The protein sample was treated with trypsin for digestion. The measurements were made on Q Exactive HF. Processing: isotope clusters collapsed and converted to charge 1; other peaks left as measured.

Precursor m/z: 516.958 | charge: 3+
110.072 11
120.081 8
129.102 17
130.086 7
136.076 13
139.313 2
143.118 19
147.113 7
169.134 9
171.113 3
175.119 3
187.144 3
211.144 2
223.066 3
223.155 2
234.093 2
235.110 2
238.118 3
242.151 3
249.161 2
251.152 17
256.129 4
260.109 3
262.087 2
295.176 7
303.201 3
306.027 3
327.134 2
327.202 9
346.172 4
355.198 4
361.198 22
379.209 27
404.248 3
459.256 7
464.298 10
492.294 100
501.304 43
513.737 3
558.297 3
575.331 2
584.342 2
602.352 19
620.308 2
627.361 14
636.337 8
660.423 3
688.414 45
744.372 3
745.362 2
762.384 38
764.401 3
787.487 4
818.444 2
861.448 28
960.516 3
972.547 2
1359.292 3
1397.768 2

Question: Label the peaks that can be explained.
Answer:
* 147.11 = y1 +K
* 303.20 = y3 +GV
* 404.25 = y4 +T
* 501.30 = y5 +P
* 602.35 = y6 +T
* 762.38 = y7 +C(cam)
* 861.45 = y8 +V
* 960.52 = y9 +V
* 251.15 = b2 +HL
* 379.21 = b3 +Q
* 492.29 = b4 +L
* 295.18 = b5^2 +P
* 688.41 = b6 +V
* 787.49 = b7 +V
* 129.10 = y1-H2O
* 130.09 = y1-NH3
* 242.15 = y5-H2O^2
* 584.34 = y6-H2O
* 744.37 = y7-H2O
* 745.36 = y7-NH3
* 361.20 = b3-H2O
* 223.16 = a2
* 464.30 = a4
* 660.42 = a6
* 211.14 = internal LP
* 234.09 = internal C(cam)T-CO
* 238.12 = internal PTG-H2O
* 256.13 = internal PTG
* 260.11 = internal VC(cam)
* 262.09 = internal C(cam)T
* 355.20 = internal PTGV
* 110.07 = imm H

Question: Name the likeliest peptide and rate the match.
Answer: HLQLPVVC(cam)TPTGVK (0.99)

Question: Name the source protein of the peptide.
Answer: Phosphoacetylglucosamine mutase (BJF96_g8476, A0AA45AIW7), residues 346 to 359 (shared; other genes: 1).